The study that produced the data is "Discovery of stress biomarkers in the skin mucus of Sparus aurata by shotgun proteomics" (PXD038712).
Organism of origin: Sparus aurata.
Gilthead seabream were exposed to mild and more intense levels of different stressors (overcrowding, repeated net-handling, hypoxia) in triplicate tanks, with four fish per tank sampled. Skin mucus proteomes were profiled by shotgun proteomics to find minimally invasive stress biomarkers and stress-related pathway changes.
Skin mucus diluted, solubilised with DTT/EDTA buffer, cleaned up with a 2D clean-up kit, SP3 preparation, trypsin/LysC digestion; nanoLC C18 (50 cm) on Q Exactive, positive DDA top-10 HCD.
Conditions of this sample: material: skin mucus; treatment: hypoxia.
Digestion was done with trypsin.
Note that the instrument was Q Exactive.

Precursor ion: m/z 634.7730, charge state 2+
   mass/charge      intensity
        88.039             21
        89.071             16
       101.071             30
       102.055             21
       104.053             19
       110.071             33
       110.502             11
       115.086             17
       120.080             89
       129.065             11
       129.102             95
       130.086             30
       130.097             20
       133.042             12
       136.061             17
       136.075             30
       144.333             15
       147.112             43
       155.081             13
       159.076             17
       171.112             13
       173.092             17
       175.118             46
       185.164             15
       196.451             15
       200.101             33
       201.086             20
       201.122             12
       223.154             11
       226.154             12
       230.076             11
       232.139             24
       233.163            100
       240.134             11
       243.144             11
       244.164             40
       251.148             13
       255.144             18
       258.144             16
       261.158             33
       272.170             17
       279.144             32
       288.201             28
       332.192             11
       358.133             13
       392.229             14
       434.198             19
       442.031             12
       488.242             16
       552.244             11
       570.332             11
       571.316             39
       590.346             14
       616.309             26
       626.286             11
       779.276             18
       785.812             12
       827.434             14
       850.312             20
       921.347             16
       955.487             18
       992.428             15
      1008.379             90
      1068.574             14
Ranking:
  FISAADDDSDGR, probability 99%
Precursor error: -0.2 ppm; Share of listed intensity explained: 31%; Cleavages seen: 7 of 11; Source protein: Parvalbumin (pvalb9, A0A671W391); Protein positions: 86-97; Taxon: Sparus aurata; Neutral mass: 1267.531 Da; Order taken from the database: F1-I2, S9-D10
Fragment matches: 88.04 -> D immonium, 120.08 -> F immonium, 175.12 -> y1+, 232.14 -> y2+, 233.16 -> a2+, 261.16 -> b2+, 434.20 -> y4+, 779.28 -> y7+, 850.31 -> y8+, 921.35 -> y9+, 1008.38 -> y10+